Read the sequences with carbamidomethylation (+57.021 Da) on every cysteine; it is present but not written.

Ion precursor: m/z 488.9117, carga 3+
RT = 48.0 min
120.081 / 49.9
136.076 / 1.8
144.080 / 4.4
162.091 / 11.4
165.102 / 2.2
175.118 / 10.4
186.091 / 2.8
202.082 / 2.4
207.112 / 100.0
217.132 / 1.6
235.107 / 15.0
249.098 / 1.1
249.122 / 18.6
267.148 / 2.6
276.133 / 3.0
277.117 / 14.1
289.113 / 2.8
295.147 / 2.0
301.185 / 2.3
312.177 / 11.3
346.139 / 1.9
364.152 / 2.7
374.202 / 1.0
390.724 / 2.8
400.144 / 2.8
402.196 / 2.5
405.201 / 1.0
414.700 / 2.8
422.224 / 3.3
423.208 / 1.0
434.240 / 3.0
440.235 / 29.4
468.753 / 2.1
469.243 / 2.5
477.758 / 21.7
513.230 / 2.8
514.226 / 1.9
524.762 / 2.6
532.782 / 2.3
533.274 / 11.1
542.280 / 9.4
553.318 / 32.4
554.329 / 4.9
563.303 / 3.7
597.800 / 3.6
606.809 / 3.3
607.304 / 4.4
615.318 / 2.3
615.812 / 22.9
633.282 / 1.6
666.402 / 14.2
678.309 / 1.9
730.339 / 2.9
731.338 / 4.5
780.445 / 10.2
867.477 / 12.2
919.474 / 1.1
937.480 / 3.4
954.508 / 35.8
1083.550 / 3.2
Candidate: SFFQ[+0.9840]SSNLIQHR (99%)
Monoisotopic mass: 1463.7157 Da
Precursor mass error: -1.7 ppm
From protein: Zinc finger protein 22 (ZNF22, P17026)
Location: 91-102
Organism: Homo sapiens
Measured neutral mass: 1463.713 Da
Residues whose order the peaks leave open: S1-F2
Fragment annotation:
a2	207.112
imm. F	120.081
y8	954.508
y4	553.318
y3	440.235
y10 2+	615.812
y8 2+	477.758
internal FQ[+0.9840]-CO	249.122
b2	235.107
y5	666.402
internal FQ[+0.9840]	277.117
y7	867.477
y2	312.177
y9-H2O 2+	533.274
y1	175.118
y6	780.445
y9 2+	542.280
y10-NH3 2+	607.304
y8-NH3	937.480
y3-H2O	422.224
y10-H2O 2+	606.809
y9	1083.550
y7 2+	434.240
y6 2+	390.724
internal SSN	289.113
internal FQ[+0.9840]S	364.152
internal SSNL	402.196
y8-NH3 2+	469.243
internal SN	202.082
y8-H2O 2+	468.753
y2-NH3	295.147
internal FQ[+0.9840]S-H2O	346.139
y3-NH3	423.208

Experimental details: Species of origin: Homo sapiens. The digestion used trypsin. Fragmented using HCD.